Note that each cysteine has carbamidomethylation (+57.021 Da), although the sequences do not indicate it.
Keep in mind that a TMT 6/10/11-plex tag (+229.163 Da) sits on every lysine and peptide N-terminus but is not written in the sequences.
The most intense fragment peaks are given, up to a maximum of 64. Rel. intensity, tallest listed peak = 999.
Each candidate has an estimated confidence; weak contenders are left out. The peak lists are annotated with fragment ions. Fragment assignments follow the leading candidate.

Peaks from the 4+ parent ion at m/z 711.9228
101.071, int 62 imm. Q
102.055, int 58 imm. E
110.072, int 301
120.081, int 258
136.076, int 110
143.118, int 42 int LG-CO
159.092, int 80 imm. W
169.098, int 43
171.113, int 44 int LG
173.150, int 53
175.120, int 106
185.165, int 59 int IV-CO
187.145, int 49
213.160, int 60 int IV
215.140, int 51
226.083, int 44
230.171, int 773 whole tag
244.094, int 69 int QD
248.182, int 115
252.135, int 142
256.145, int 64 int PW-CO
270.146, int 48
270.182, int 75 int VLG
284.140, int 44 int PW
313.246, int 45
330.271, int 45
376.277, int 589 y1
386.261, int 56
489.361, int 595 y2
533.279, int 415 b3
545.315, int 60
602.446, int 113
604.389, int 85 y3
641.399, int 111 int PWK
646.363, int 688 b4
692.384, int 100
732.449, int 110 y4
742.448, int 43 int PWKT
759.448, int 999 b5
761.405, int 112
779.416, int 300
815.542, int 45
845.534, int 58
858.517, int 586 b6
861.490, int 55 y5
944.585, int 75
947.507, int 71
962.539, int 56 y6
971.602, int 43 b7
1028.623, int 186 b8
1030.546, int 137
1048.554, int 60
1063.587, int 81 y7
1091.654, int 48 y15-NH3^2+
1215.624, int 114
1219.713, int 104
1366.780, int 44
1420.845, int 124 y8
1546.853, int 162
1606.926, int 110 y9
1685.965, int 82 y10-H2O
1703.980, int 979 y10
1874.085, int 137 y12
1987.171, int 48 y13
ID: TSDLIVLGLPWKTTEQDLK
How sure: very high
Modifications: only the fixed ones; Error: +0.1 ppm; Protein: TAR DNA-binding protein 43 (TARDBP, Q13148); Position in protein: 103-121; Taxon: Homo sapiens

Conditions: The sample was obtained from Homo sapiens. Conditions of this sample: strain: iPSC line with NKX2-1 GFP and SFTPC tdTomato reporters; material: iPSC-derived alveolar epithelial type 2 cells; genotype: doxycycline-inducible KRAS G12D in AAVS1; extract: whole proteome; tmt mix: doxycycline vs vehicle. Cleaved with trypsin. Data were collected on Q Exactive HF-X. Charge deconvolution was applied to those fragments whose charge was readable.